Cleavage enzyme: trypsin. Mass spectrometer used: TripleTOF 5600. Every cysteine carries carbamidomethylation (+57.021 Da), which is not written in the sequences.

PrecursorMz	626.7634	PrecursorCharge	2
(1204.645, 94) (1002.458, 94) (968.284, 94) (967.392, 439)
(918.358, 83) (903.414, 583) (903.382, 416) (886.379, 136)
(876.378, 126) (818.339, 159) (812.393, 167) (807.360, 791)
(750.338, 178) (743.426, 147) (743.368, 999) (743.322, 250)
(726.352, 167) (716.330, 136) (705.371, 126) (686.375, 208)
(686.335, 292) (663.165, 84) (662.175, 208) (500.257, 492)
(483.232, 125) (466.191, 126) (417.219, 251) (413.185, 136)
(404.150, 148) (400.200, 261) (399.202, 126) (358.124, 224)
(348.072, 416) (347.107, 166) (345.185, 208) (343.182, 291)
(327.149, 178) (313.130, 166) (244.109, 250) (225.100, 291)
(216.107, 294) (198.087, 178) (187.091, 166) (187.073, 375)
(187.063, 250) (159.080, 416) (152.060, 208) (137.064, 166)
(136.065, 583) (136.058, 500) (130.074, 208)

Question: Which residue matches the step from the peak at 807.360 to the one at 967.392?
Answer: The observed gap, 160.032, agrees with the residue mass of cysteine (C) with carbamidomethylation, 160.031.

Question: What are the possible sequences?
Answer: DAVCGWM(+15.99)QNR - firm

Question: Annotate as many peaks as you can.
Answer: 187.073 b2; 400.200 y3-NH3; 417.219 y3; 500.257 y4-CH4SO; 686.335 y5-CH4SO; 750.338 y5; 807.360 y6; 967.392 y7; 1002.458 y8-CH4SO

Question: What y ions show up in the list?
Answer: y3, y5, y6 and y7.

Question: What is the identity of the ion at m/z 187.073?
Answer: The peak at m/z 187.073 comes from b2, that is, the first 2 residues (DA), charge 1+.

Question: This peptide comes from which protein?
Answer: Cystathionine beta-lyase PatB (patB, Q08432), residues 69 to 78.